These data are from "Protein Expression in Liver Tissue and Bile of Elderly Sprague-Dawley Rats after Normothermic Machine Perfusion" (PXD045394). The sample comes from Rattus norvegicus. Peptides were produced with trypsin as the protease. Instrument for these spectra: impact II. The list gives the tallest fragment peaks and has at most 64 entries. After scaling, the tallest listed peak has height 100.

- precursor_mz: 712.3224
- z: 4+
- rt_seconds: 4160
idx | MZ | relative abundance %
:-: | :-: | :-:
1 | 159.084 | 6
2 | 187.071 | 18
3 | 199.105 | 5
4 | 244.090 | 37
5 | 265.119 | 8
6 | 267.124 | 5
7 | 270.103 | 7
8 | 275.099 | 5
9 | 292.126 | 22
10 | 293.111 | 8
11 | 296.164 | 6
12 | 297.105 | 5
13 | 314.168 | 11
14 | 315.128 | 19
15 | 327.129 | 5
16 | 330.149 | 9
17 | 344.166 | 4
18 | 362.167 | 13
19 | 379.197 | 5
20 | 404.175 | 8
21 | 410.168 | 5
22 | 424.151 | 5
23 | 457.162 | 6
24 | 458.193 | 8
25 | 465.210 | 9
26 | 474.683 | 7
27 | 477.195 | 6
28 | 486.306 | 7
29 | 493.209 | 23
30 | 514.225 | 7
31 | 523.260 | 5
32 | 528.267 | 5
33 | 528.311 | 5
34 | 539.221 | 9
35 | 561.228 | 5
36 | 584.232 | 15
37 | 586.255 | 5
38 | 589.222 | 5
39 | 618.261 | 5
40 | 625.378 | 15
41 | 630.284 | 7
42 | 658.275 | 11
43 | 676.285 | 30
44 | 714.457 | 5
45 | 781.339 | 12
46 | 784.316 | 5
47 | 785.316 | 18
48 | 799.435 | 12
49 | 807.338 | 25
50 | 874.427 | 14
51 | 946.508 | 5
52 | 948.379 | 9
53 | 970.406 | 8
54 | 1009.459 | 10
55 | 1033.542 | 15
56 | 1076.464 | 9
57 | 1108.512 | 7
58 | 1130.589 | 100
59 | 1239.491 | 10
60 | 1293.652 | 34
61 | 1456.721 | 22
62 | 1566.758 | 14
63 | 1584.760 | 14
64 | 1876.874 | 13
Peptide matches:
1) DAGAPTYMYEYQYYPSFSSPQRPK, 99%
Modifications: none
Error: -3.1 ppm
Bond coverage: 15 of 23
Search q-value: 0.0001
Observed mass: 2845.260 Da
Order not shown by the fragments: D1-A2, P5-Y7, P20-K24
Identified fragments: b2+ 187.071 | int. PT 199.105 | b3+ 244.090 | int. TY 265.119 | int. YQ 292.126 | int. YE 293.111 | b4+ 315.128 | int. PTY 362.167 | int. MYE 424.151 | int. PTYM 493.209 | int. YEYQ 584.232 | y5+ 625.378 | b7-H2O+ 658.275 | b7+ 676.285 | int. PTYMYE 785.316 | y7+ 799.435 | b8+ 807.338 | y14++ 874.427 | y8+ 946.508 | b9+ 970.406 | y9+ 1033.542 | y10+ 1130.589 | y11+ 1293.652 | y12+ 1456.721 | y13-H2O+ 1566.758 | y13+ 1584.760 | y15+ 1876.874
Another precursor seems to contribute: EALVDLGEEFSGR, 2+, precursor 711.35. Ions: b3+ 314.168 | b5+ 528.267 | y7+ 781.339 | y9+ 1009.459